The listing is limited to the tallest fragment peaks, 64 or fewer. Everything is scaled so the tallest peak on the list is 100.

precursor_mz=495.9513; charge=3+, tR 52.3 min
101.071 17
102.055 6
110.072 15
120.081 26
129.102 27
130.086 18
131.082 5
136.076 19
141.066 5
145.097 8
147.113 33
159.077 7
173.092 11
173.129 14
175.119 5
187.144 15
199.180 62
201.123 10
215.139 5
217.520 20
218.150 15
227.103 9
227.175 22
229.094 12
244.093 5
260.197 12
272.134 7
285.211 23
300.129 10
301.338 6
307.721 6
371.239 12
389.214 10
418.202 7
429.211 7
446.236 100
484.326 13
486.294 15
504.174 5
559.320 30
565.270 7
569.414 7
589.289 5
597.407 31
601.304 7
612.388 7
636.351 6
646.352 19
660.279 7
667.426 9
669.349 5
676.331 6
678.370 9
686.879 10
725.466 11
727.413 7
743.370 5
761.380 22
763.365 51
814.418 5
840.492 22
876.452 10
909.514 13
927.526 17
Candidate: LTRLLQDSLGGNAK
Confidence in the match: very strong
Calculated mass: 1484.8311 Da
Precursor error: +0.7 ppm
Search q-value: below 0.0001
Measured neutral mass: 1484.832 Da
Peak labels: 101.07 is immonium Q, 129.10 is y1-H2O, 130.09 is y1-NH3, 147.11 is y1, 187.14 is a2, 201.12 is y2-NH3, 215.14 is b2, 218.15 is y2, 229.09 is int(GGN), 244.09 is int(QD), 300.13 is int(GGNA), 371.24 is b3, 389.21 is y4, 429.21 is y5-NH3, 446.24 is y5, 484.33 is b4, 559.32 is y6, 569.41 is a5, 597.41 is b5, 636.35 is y12++, 646.35 is y7, 678.37 is y13-NH3++, 686.88 is y13++, 725.47 is b6, 743.37 is y8-H2O, 761.38 is y8, 840.49 is b7, 909.51 is b8-H2O, 927.53 is b8
Probably co-isolated: ILSSCPEIK [z=2] - 227.18 is b2, 260.20 is y2, 486.29 is y4, 601.30 is b6, 676.33 is y6, 763.37 is y7, 876.45 is y8

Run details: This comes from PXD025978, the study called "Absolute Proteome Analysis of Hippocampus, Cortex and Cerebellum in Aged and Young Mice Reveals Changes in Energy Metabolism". The sample is from Mus musculus. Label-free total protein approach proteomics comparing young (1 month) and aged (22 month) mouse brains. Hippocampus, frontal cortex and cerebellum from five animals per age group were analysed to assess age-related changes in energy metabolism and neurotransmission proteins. Digestion protease: trypsin. Fragmentation was carried out by HCD, with Q Exactive HF as the instrument.